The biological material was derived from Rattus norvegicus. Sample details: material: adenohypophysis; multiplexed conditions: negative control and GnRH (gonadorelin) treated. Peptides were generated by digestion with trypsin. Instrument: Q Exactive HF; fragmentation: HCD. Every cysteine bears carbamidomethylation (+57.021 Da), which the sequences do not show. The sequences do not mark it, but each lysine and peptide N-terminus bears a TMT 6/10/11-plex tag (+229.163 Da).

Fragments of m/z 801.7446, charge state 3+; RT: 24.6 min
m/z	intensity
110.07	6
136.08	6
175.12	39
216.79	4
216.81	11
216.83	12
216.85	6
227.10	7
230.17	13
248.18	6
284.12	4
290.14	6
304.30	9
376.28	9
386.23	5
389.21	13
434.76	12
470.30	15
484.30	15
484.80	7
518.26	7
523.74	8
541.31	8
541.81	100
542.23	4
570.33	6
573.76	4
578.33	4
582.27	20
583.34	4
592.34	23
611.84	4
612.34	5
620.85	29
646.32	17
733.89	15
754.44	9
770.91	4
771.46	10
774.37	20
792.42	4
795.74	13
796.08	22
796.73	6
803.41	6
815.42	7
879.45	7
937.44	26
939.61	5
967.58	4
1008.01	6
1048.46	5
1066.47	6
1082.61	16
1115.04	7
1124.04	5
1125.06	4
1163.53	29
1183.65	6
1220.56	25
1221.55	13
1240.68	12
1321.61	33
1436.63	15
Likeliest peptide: RLASGGPVDTGPEYQQEVDR (confidence 0.99)
PTMs: only the fixed ones; Monoisotopic mass: 2402.2029 Da; Mass error: +3.8 ppm; Share of listed intensity explained: 79%; Bonds covered: 14 of 19; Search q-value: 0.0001; Protein match: ATP synthase peripheral stalk subunit F6, mitochondrial (Atp5pf, P21571); Measured neutral mass: 2402.212 Da; Order taken from the database: R1-G6
Annotation: {"b9²⁺": 541.81, "y1": 175.12, "y11": 1321.61, "b11²⁺": 620.85, "y9": 1163.53, "y7": 937.44, "y10": 1220.56, "b10²⁺": 592.34, "parent-NH3³⁺": 796.08, "y9²⁺": 582.27, "y6": 774.37, "y5": 646.32, "b9": 1082.61, "b8²⁺": 484.30, "b13²⁺": 733.89, "y12": 1436.63, "y3": 389.21, "parent-H2O³⁺": 795.74, "tag ion": 230.17, "b11": 1240.68, "b7²⁺": 434.76, "b6": 771.46, "b6-NH3": 754.44, "b15²⁺": 879.45, "internal PE": 227.10, "y4": 518.26, "b14²⁺": 815.42, "b19²⁺": 1115.04, "b10": 1183.65, "y2": 290.14, "immonium Y": 136.08, "y8": 1066.47, "b17²⁺": 1008.01, "b6²⁺": 386.23, "y8-H2O": 1048.46, "b11-NH3²⁺": 612.34, "y9-NH3²⁺": 573.76, "internal GPE": 284.12, "b11-H2O²⁺": 611.84, "b10-H2O²⁺": 583.34, "b8": 967.58}